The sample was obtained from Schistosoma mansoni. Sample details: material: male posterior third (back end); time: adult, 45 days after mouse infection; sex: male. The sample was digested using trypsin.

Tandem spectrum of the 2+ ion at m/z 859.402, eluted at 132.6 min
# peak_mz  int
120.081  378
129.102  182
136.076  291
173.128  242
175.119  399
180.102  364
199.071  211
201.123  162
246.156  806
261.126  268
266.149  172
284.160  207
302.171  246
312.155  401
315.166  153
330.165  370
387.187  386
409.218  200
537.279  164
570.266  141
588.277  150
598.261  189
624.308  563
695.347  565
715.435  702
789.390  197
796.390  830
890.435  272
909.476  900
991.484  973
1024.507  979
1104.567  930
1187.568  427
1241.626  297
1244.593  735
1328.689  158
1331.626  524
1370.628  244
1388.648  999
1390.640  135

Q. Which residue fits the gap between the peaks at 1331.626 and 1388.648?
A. The gap comes to 57.022. The residue that fits is glycine (G), residue mass 57.021.

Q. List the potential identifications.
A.
1. [Acetyl]-SSIGSGYDLTASQFSR [0.99]

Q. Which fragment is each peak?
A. 1388.648 is y13 | 1024.507 is y9 | 909.476 is y8 | 796.390 is y7 | 1244.593 is y11 | 695.347 is y6 | 624.308 is y5 | 1331.626 is y12 | 1187.568 is y10 | 312.155 is b3-H2O | 175.119 is y1 | 387.187 is b4 | 120.081 is F immonium | 330.165 is b3 | 136.076 is Y immonium | 302.171 is a3 | 1370.628 is y13-H2O | 173.128 is internal-SI-CO | 199.071 is b2-H2O | 409.218 is y3 | 537.279 is y4 | 201.123 is internal-SI | 315.166 is internal-IGSG

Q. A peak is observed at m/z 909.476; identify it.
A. m/z 909.476 is labelled y8, which refers to the last 8 residues (LTASQFSR), charge 1+.

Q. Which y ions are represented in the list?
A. y1, y3, y4, y5, y6, y7, y8, y9, y10, y11, y12 and y13.

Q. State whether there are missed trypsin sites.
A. No missed cleavages.